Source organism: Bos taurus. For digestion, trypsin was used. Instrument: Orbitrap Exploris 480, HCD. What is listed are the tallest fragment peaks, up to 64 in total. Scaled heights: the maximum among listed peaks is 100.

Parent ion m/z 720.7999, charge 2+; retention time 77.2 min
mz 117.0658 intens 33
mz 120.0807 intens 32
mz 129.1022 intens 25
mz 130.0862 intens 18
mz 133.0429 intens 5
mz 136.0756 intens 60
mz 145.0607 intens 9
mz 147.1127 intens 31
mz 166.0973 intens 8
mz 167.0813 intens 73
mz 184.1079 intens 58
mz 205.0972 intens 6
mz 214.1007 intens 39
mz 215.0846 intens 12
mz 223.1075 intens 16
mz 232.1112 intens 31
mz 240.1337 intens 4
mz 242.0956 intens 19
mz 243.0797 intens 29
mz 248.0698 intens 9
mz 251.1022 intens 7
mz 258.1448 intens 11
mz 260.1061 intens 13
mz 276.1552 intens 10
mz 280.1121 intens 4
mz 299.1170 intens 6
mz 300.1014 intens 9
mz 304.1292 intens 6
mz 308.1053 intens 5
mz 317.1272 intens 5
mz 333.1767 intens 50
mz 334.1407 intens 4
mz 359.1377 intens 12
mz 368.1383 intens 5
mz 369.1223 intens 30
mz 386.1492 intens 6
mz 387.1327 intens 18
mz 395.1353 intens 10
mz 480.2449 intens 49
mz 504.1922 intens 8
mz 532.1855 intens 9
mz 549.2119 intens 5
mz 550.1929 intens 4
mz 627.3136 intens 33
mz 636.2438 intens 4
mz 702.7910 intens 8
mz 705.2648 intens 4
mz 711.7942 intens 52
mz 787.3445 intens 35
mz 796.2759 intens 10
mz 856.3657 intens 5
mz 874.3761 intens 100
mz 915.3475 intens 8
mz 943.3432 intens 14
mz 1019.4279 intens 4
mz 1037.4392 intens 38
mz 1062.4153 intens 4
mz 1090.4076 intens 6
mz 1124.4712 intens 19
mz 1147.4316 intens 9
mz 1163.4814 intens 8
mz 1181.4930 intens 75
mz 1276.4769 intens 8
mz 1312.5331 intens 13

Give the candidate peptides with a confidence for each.
QMGSYSC[Carbamidomethyl]FFGEK
Match probability: 99%
Not ruled out: nothing close

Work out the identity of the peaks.
117.0658 [internal GS-CO], 120.0807 [imm F], 129.1022 [y1-H2O], 130.0862 [y1-NH3], 133.0429 [imm C(cam)], 136.0756 [imm Y], 145.0607 [internal GS], 147.1127 [y1], 205.0972 [internal FG], 223.1075 [internal SY-CO], 232.1112 [a2], 242.0956 [b2-H2O], 243.0797 [b2-NH3], 248.0698 [internal SC[Carbamidomethyl]], 251.1022 [internal SY], 258.1448 [y2-H2O], 260.1061 [b2], 276.1552 [y2], 280.1121 [internal C[Carbamidomethyl]F-CO], 299.1170 [b3-H2O], 300.1014 [b3-NH3], 308.1053 [internal C[Carbamidomethyl]F], 317.1272 [b3], 333.1767 [y3], 334.1407 [internal FGE], 386.1492 [b4-H2O], 387.1327 [b4-NH3], 395.1353 [internal SC[Carbamidomethyl]F], 480.2449 [y4], 549.2119 [b5-H2O], 550.1929 [b5-NH3], 627.3136 [y5], 636.2438 [b6-H2O], 711.7942 [parent-H2O²⁺], 787.3445 [y6], 796.2759 [b7-H2O], 856.3657 [y7-H2O], 874.3761 [y7], 943.3432 [b8-H2O], 1019.4279 [y8-H2O], 1037.4392 [y8], 1090.4076 [b9-H2O], 1124.4712 [y9], 1147.4316 [b10-H2O], 1163.4814 [y10-H2O], 1181.4930 [y10], 1276.4769 [b11-H2O], 1312.5331 [y11]

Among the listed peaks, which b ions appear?
b2 and b3.

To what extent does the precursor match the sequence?
The calculated m/z comes out at 720.7998, for an error of +0.2 ppm.

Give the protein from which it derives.
Embigin (EMB, A0AAA9SGX1), residues 225 to 236.